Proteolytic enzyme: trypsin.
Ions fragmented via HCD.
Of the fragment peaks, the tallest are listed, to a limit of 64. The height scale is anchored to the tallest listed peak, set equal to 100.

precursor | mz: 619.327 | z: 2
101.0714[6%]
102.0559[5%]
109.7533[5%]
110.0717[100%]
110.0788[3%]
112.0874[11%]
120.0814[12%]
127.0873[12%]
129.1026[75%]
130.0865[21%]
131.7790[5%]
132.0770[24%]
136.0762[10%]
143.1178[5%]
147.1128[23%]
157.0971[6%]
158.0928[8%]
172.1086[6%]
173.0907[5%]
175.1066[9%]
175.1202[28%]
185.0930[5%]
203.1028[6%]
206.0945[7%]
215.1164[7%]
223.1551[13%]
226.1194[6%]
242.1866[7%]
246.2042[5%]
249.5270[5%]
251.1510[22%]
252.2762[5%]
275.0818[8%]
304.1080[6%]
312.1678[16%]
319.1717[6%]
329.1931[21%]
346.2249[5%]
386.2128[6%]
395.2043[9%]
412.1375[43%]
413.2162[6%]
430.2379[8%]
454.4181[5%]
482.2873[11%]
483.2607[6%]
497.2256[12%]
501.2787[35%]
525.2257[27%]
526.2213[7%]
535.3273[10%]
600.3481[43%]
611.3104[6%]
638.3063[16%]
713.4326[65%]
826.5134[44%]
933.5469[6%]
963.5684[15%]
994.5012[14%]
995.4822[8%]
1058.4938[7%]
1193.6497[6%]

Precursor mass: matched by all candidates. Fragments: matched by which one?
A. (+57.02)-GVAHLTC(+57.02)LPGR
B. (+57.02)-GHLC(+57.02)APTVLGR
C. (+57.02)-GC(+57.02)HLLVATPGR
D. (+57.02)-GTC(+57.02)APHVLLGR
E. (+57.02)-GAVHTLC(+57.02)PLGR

Select C ((+57.02)-GC(+57.02)HLLVATPGR). Matched b and y ions per candidate: 2 for A, 3 for B, 13 for C, 1 for D and 1 for E.

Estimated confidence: 0.90
What each peak is: 110.0717 = immonium H, 112.0874 = immonium R-NH3, 158.0928 = y_1-NH3, 173.0907 = internal AT, 175.1202 = y_1, 215.1164 = y_2-NH3, 223.1551 = internal HL-CO, 251.1510 = internal HL, 275.0818 = b_2, 312.1678 = y_3-NH3, 329.1931 = y_3, 412.1375 = b_3, 413.2162 = y_4-NH3, 430.2379 = y_4, 482.2873 = y_9++, 483.2607 = y_5-H2O, 497.2256 = a_4, 501.2787 = y_5, 525.2257 = b_4, 600.3481 = y_6, 638.3063 = b_5, 713.4326 = y_7, 826.5134 = y_8, 963.5684 = y_9